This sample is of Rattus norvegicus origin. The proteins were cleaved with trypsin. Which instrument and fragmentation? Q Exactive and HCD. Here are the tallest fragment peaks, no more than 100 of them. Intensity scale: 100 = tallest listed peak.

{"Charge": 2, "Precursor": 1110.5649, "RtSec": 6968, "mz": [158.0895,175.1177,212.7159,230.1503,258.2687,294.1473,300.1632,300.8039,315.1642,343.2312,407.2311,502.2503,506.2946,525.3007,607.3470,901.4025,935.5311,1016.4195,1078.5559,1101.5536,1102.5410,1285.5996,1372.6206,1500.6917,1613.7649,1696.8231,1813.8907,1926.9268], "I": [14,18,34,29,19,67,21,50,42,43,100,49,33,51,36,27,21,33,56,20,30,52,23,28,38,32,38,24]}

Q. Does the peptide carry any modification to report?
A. Yes, list carbamidomethylation on C7 and oxidation on M20.

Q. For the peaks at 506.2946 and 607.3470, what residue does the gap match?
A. The residue matching the gap of 101.0524 is threonine (T), residue mass 101.0477.

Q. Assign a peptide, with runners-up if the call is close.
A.
1. KGEPISC[+57.0215]EDLGVSGALTVLM[+15.9949]K (almost certain)

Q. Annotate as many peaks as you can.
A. y2 294.1473 | y3 407.2311 | y4 506.2946 | y5 607.3470 | y9 935.5311 | b3 315.1642 | b5 525.3007 | b8 901.4025 | b9 1016.4195 | b12 1285.5996 | b13 1372.6206 | b15 1500.6917 | b16 1613.7649 | b18 1813.8907 | y2-CH4SO 230.1503 | y3-CH4SO 343.2312 | b17-H2O 1696.8231 | parent-CH4SO^2 1078.5559 | parent-H2O^2 1101.5536

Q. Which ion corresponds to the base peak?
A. That peak, m/z 407.2311, is y3: the last 3 residues (LMK), charge 1+.

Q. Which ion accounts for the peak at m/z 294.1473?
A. It is y2 at m/z 294.1473: the last 2 residues (MK), charge 1+.

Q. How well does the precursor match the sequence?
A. m/z (calc) = 1110.5662; error = -1.1 ppm.